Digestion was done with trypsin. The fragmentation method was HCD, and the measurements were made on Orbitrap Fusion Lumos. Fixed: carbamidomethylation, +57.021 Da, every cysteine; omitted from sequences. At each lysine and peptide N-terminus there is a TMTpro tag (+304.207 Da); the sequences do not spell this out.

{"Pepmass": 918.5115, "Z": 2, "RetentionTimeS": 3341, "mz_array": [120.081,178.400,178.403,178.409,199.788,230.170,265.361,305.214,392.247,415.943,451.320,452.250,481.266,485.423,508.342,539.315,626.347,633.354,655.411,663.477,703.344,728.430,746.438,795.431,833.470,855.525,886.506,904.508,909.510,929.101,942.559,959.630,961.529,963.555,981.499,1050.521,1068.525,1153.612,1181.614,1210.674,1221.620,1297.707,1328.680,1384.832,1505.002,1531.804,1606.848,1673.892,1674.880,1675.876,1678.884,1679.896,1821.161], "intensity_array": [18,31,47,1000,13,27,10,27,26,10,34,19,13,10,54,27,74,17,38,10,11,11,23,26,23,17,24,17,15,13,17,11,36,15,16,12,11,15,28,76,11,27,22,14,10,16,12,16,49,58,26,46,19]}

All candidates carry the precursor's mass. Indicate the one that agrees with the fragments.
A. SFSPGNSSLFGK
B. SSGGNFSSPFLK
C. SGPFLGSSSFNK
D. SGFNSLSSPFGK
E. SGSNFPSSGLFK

A, which is SFSPGNSSLFGK.

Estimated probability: 0.99
Identified fragments:
ion	m/z
Imm-F	120.081
tag ion	305.214
b_1	392.247
y_1	451.320
y_2	508.342
b_2	539.315
b_3	626.347
y_3	655.411
y_5	855.525
precursor-H2O^2	909.510
y_6	942.559
b_7	981.499
b_8-H2O	1050.521
b_8	1068.525
a_9	1153.612
b_9	1181.614
y_9	1210.674
y_10	1297.707
b_10	1328.680